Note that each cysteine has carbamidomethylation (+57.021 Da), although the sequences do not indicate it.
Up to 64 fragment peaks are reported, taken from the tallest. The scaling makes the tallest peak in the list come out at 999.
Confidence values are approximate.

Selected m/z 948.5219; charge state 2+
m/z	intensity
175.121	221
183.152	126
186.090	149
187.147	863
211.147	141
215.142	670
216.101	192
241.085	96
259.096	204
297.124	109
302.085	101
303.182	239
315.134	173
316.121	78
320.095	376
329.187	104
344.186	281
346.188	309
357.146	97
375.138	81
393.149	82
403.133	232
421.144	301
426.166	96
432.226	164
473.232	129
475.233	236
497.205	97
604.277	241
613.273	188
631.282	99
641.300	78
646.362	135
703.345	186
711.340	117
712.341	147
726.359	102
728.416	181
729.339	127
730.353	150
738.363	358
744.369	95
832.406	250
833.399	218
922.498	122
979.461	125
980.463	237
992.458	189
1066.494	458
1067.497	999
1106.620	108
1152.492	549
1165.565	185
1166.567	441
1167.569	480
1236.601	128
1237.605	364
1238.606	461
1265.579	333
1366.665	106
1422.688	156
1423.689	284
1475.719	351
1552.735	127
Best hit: TNIYGGAIALGHPIGASGAR - strong, 90%
Chemical formula: C83H134N26O25
Share of listed intensity explained: 8%
Bonds covered: 7 of 19
Observed mass: 1895.029 Da
Residues whose order the peaks leave open: T1-N2, Y4-I8, A9-L10, G11-H12, P13-S17, G18-A19
Explained peaks:
- 303.182: y3
- 175.121: y1
- 216.101: b2
- 728.416: y8
- 922.498: y10
- 1106.620: y12
- 329.187: b3
Likely co-fragmented peptide: TLEEGQAVSFEVEEGNR, 2+, precursor 947.46. Ions: b2 215.142, b3 344.186, y3 346.188, b4 473.232, y4 475.233, y5 604.277, y6 703.345, y8 979.461, y9 1066.494, y10 1165.565, y11 1236.601

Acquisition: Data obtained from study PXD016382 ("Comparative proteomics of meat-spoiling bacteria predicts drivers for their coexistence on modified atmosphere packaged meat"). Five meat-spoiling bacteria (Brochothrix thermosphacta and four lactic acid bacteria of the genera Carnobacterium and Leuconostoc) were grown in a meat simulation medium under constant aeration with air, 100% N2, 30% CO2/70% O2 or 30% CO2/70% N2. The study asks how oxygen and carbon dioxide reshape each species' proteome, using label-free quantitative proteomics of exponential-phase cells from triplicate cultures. Sample conditions: material: bacterial cells; medium: meat simulation medium; time: exponential growth phase. Proteolytic enzyme: trypsin. Spectra from Q Exactive HF-X, fragmentation method HCD.